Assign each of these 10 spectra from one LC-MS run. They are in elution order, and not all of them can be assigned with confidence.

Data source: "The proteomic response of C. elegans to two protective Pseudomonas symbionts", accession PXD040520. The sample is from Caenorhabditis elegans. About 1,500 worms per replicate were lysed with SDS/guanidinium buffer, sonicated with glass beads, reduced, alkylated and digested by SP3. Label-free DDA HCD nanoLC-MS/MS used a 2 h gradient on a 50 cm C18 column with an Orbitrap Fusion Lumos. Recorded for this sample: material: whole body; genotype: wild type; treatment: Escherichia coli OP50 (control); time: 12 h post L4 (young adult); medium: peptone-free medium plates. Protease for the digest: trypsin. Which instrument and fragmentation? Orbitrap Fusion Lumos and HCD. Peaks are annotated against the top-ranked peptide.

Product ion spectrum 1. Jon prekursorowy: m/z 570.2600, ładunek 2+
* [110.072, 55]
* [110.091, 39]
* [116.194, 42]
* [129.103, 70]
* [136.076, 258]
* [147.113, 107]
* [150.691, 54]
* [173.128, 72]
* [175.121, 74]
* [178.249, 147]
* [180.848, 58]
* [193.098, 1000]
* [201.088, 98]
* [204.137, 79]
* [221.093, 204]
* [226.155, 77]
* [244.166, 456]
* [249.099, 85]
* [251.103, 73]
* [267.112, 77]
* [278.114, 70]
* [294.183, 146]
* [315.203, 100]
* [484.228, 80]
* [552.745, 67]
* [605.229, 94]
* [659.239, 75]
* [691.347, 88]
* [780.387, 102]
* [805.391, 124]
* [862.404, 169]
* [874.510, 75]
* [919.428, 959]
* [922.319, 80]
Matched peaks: 147.113 = y1 +K, 244.166 = y2 +P, 315.203 = y3 +A, 691.347 = y6 +DNF, 805.391 = y7 +N, 862.404 = y8 +G, 919.428 = y9 +G, 221.093 = b2 +GY, 278.114 = b3 +G, 129.103 = y1-H2O, 226.155 = y2-H2O, 193.098 = a2, 136.076 = imm Y
Candidate sequences:
1) GYGGNDNFAPK: 99%
Elemental formula: C50H70N14O17
Calculated monoisotopic mass: 1138.5043 Da
Error: +1.0 ppm
Measured neutral mass: 1138.505 Da

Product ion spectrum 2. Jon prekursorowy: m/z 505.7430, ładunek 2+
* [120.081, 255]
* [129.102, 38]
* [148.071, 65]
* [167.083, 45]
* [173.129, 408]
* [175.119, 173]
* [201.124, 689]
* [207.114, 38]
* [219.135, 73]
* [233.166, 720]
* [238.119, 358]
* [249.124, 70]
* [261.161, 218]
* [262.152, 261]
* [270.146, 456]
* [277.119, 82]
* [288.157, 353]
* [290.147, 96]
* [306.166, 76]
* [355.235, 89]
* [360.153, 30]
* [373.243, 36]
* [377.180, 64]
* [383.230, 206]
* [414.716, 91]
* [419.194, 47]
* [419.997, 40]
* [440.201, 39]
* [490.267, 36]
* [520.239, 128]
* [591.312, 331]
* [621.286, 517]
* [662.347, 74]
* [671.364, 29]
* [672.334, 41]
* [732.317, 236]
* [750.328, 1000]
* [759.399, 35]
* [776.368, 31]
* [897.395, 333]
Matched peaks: 175.119 = y1 +R, 290.147 = y2 +D, 419.194 = y3 +E, 520.239 = y4 +T, 621.286 = y5 +T, 750.328 = y6 +E, 897.395 = y7 +F, 261.161 = b2 +LF, 732.317 = y6-H2O, 440.201 = y7-H2O++, 233.166 = a2, 249.124 = internal FE-CO, 277.119 = internal FE, 120.081 = imm F
Candidate sequences:
1) LFETTEDR: 99%
Elemental formula: C43H67N11O17
Calculated monoisotopic mass: 1009.4716 Da
Error: -0.2 ppm
Measured neutral mass: 1009.471 Da

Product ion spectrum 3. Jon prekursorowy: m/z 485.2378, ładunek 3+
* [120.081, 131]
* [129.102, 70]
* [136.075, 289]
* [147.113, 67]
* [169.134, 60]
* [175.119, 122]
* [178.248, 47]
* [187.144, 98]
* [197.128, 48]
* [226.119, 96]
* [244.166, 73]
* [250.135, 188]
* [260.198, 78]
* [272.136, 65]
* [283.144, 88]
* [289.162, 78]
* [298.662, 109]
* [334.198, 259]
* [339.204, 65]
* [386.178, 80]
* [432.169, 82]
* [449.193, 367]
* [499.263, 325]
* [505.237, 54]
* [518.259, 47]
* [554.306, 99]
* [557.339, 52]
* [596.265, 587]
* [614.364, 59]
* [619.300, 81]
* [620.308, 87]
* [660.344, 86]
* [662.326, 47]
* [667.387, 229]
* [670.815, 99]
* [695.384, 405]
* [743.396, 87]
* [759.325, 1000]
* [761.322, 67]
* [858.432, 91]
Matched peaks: 175.119 = y1 +R, 289.162 = y2 +N, 449.193 = y3 +C(cam), 596.265 = y4 +F, 759.325 = y5 +Y, 670.815 = y10++, 499.263 = b4, 250.135 = b4++, 298.662 = b5++ +P, 695.384 = b6 +V, 272.136 = y2-NH3, 432.169 = y3-NH3, 667.387 = a6, 169.134 = internal PV-CO, 197.128 = internal PV, 386.178 = internal NRD, 120.081 = imm F, 136.075 = imm Y
Candidate sequences:
1) LNRDPVYFC(cam)NR: 99%
Elemental formula: C63H96N20O18S
Calculated monoisotopic mass: 1452.6932 Da
Error: -1.1 ppm
Measured neutral mass: 1452.692 Da

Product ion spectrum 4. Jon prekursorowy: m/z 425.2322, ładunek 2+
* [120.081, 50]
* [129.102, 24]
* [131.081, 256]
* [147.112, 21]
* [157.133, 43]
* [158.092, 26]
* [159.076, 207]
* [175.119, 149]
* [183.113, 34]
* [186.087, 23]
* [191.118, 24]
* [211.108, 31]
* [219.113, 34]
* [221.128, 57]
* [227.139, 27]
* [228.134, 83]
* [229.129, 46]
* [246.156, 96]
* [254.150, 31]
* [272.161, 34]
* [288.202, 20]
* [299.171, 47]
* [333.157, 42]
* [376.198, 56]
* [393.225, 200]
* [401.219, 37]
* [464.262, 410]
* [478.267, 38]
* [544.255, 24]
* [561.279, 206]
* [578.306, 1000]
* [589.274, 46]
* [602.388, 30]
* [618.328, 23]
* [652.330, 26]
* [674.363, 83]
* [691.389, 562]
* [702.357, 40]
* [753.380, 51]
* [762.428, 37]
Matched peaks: 175.119 = y1 +R, 246.156 = y2 +A, 393.225 = y3 +F, 464.262 = y4 +A, 578.306 = y5 +N, 691.389 = y6 +L, 762.428 = y7 +A, 159.076 = b2 +SA, 272.161 = b3 +L, 158.092 = y1-NH3, 229.129 = y2-NH3, 376.198 = y3-NH3, 561.279 = y5-NH3, 674.363 = y6-NH3, 254.150 = b3-H2O, 131.081 = a2, 186.087 = internal NA, 191.118 = internal AF-CO, 219.113 = internal AF, 228.134 = internal LN, 299.171 = internal ALN, 333.157 = internal NAF, 120.081 = imm F
Candidate sequences:
1) SALNAFAR: 99%
Elemental formula: C37H60N12O11
Calculated monoisotopic mass: 848.4505 Da
Error: -0.7 ppm
Measured neutral mass: 848.450 Da

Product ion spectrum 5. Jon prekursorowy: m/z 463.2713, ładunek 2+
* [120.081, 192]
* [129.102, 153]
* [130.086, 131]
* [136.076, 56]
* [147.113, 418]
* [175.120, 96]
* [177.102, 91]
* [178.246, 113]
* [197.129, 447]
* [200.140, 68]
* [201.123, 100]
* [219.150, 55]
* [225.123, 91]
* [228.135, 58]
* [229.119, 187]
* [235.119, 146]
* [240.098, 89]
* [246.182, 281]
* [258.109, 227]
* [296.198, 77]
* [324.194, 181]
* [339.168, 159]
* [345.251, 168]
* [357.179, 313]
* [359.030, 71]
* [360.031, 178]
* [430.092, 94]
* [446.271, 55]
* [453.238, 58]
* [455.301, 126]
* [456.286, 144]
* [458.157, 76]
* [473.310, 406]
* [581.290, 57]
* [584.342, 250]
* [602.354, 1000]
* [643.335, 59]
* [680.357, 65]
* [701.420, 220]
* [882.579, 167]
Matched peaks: 147.113 = y1 +K, 246.182 = y2 +V, 345.251 = y3 +V, 473.310 = y4 +Q, 602.354 = y5 +E, 701.420 = y6 +V, 225.123 = b2 +(pyro)-QL, 324.194 = b3 +V, 453.238 = b4 +E, 581.290 = b5 +Q, 680.357 = b6 +V, 129.102 = y1-H2O, 130.086 = y1-NH3, 455.301 = y4-H2O, 456.286 = y4-NH3, 584.342 = y5-H2O, 197.129 = a2, 296.198 = a3, 200.140 = internal QV-CO, 201.123 = internal VE-CO, 228.135 = internal QV, 229.119 = internal VE, 240.098 = internal EQ-H2O, 258.109 = internal EQ, 339.168 = internal VEQ-H2O, 357.179 = internal VEQ
Candidate sequences:
1) (pyro)-QLVEQVVK: 99%
Elemental formula: C42H72N10O13
Calculated monoisotopic mass: 924.5280 Da
Error: +0.0 ppm
Measured neutral mass: 924.528 Da

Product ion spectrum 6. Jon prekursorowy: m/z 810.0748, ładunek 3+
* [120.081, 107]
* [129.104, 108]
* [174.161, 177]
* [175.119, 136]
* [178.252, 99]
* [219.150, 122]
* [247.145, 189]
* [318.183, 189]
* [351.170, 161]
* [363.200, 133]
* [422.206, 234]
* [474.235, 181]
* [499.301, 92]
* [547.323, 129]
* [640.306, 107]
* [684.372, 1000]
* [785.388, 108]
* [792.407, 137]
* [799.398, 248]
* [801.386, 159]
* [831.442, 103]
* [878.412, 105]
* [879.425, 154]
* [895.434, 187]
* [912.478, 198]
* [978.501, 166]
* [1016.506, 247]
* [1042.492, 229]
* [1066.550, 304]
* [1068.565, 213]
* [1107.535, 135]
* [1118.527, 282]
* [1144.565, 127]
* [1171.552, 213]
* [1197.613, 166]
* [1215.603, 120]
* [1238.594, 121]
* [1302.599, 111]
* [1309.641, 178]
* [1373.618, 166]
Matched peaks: 175.119 = y1 +R, 474.235 = y4 +PSD, 684.372 = y6 +PL, 799.398 = y7 +D, 912.478 = y8 +I, 1068.565 = y10 +GV, 1197.613 = y11 +E, 785.388 = b8, 1118.527 = b11 +FGE, 120.081 = b2-H2O++, 640.306 = b7-NH3
Candidate sequences:
1) KQTGGQGQFGEIEGVIDPLPSDR: 90%
Elemental formula: C104H166N30O37
Calculated monoisotopic mass: 2427.2030 Da
Error: -0.2 ppm
Measured neutral mass: 2427.203 Da
Likely interfering peptide: VFAM(ox)EFSNMALTSR/2 at m/z 810.38, with 247.145 = b2, 318.183 = b3, 363.200 = y3, 547.323 = y5, 792.407 = y7, 1373.618 = y12

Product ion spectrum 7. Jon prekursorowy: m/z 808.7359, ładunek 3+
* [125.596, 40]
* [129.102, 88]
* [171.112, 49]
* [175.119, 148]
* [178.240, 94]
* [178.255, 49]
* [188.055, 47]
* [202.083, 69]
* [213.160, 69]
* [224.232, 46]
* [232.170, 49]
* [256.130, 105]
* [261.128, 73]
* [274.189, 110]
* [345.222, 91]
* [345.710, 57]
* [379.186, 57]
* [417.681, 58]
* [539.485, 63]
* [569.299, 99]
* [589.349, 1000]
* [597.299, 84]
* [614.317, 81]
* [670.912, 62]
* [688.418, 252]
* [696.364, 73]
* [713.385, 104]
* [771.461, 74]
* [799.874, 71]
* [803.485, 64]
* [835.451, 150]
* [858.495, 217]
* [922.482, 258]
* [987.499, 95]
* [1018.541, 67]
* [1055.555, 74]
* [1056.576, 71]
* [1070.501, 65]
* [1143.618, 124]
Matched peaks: 175.119 = y1 +R, 274.189 = y2 +V, 345.222 = y3 +A, 589.349 = y5 +PF, 688.418 = y6 +V, 835.451 = y7 +M(ox), 922.482 = y8 +S, 799.874 = y15++, 171.112 = b2 +LG, 614.317 = b6, 713.385 = b7 +V, 597.299 = b6-NH3, 696.364 = b7-NH3, 202.083 = internal SN, 213.160 = internal IV
Candidate sequences:
1) LGESNIVLAGGTENM(ox)SM(ox)VPFAVR: 99%
Elemental formula: C103H170N28O35S2
Calculated monoisotopic mass: 2423.1825 Da
Error: +1.4 ppm
Measured neutral mass: 2423.186 Da

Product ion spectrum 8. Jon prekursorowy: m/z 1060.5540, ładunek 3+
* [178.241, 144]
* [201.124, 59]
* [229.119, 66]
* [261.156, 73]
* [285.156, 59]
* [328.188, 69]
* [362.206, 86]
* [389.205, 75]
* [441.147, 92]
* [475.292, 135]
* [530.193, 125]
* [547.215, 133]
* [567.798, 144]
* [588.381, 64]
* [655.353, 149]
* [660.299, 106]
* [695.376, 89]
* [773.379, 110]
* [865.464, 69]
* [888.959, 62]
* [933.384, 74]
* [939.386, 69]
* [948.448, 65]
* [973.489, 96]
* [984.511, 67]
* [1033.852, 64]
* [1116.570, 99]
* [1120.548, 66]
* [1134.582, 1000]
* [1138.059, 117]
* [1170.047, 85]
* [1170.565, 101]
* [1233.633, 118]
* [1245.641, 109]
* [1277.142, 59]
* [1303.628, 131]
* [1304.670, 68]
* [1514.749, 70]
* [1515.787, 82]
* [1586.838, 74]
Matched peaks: 261.156 = y3 +GGK, 362.206 = y4 +T, 475.292 = y5 +L, 588.381 = y6 +I, 865.464 = y8 +NY, 1134.582 = y11 +PGD, 567.798 = y11++, 1233.633 = y12 +V, 389.205 = b4, 1303.628 = b12, 1515.787 = b14 +IV, 1586.838 = b15 +A, 1116.570 = y11-H2O, 201.124 = internal SL, 229.119 = internal DI, 285.156 = internal AVN, 328.188 = internal DIV, 547.215 = internal PGDNY, 660.299 = internal PGDNYI
Candidate sequences:
1) SSLTLTDNDIKDIVAVNFVPGDNYILTGGK: 90%
Elemental formula: C141H227N35O48
Calculated monoisotopic mass: 3178.6398 Da
Error: +0.1 ppm
Measured neutral mass: 3178.640 Da

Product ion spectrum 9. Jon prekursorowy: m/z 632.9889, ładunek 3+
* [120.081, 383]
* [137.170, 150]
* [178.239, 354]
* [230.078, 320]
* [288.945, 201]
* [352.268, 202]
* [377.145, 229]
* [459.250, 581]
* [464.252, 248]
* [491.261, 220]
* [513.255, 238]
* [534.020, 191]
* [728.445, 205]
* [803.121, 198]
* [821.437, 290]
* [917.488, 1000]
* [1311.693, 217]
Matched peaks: 464.252 = y4, 917.488 = y8, 459.250 = y8++, 230.078 = b2 +DN, 377.145 = b3 +F, 120.081 = imm F
Candidate sequences:
1) DNFLLTFEPWAVYGPK: 90%
Elemental formula: C93H129N19O24
Calculated monoisotopic mass: 1895.9458 Da
Error: -0.5 ppm
Measured neutral mass: 1895.945 Da

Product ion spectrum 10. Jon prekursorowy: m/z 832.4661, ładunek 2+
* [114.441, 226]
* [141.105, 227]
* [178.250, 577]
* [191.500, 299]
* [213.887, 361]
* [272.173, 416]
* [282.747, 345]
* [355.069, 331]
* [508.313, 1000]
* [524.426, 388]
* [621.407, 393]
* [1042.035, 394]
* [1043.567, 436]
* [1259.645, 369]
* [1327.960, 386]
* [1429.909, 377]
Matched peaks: 272.173 = y2 +PR, 508.313 = b5, 621.407 = b6 +L
Candidate sequences:
1) (pyro)-QLLLGLLESLEAEPR: 60%
Measured neutral mass: 1662.918 Da